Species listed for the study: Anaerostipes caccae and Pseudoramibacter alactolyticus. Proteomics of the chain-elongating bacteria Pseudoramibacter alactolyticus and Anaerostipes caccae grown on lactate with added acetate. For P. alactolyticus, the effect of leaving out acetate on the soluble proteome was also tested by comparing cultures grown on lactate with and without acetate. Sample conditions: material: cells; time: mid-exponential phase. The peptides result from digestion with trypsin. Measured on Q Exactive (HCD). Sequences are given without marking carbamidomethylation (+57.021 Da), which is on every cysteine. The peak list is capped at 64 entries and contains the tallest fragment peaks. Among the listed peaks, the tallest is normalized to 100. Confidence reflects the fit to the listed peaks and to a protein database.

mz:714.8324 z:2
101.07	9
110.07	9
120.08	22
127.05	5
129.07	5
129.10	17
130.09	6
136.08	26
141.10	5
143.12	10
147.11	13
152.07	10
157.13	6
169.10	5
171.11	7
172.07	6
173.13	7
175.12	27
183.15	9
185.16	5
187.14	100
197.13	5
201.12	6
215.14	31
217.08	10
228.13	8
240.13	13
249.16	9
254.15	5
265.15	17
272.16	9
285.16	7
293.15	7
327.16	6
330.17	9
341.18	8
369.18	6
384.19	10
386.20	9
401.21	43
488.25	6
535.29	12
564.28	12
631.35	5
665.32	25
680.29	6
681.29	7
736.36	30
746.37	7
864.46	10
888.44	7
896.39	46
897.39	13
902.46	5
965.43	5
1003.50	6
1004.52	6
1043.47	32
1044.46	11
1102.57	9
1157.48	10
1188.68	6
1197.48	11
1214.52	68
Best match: TLGNFCATYPER (99%)
Modified residues: only the fixed ones | Formula: C62H93N17O20S | Monoisotopic mass: 1427.6503 Da | Share of listed intensity explained: 61% | Backbone bonds with an ion: 9 of 11 | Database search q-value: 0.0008 | Species: Pseudoramibacter alactolyticus | Measured neutral mass: 1427.650 Da | Order not shown by the fragments: T1-L2, P10-E11
Fragment ions:
101.07	9 <unknown>
110.07	9 <unknown>
120.08	22 <F immonium>
127.05	5 <unknown>
129.07	5 <unknown>
129.10	17 <unknown>
130.09	6 <unknown>
136.08	26 <Y immonium>
141.10	5 <unknown>
143.12	10 <internal LG-CO>
147.11	13 <unknown>
152.07	10 <unknown>
157.13	6 <unknown>
169.10	5 <unknown>
171.11	7 <internal LG>
172.07	6 <internal GN>
173.13	7 <unknown>
175.12	27 <y1>
183.15	9 <unknown>
185.16	5 <unknown>
187.14	100 <a2>
197.13	5 <b2-H2O>
201.12	6 <unknown>
215.14	31 <b2>
217.08	10 <unknown>
228.13	8 <unknown>
240.13	13 <unknown>
249.16	9 <unknown>
254.15	5 <b3-H2O>
265.15	17 <unknown>
272.16	9 <b3>
285.16	7 <internal LGN>
293.15	7 <unknown>
327.16	6 <unknown>
330.17	9 <unknown>
341.18	8 <unknown>
369.18	6 <b4-NH3>
384.19	10 <y3-NH3>
386.20	9 <b4>
401.21	43 <y3>
488.25	6 <unknown>
535.29	12 <unknown>
564.28	12 <y4>
631.35	5 <unknown>
665.32	25 <y5>
680.29	6 <unknown>
681.29	7 <unknown>
736.36	30 <y6>
746.37	7 <unknown>
864.46	10 <unknown>
888.44	7 <unknown>
896.39	46 <y7>
897.39	13 <unknown>
902.46	5 <unknown>
965.43	5 <unknown>
1003.50	6 <unknown>
1004.52	6 <unknown>
1043.47	32 <y8>
1044.46	11 <unknown>
1102.57	9 <unknown>
1157.48	10 <unknown>
1188.68	6 <unknown>
1197.48	11 <unknown>
1214.52	68 <y10>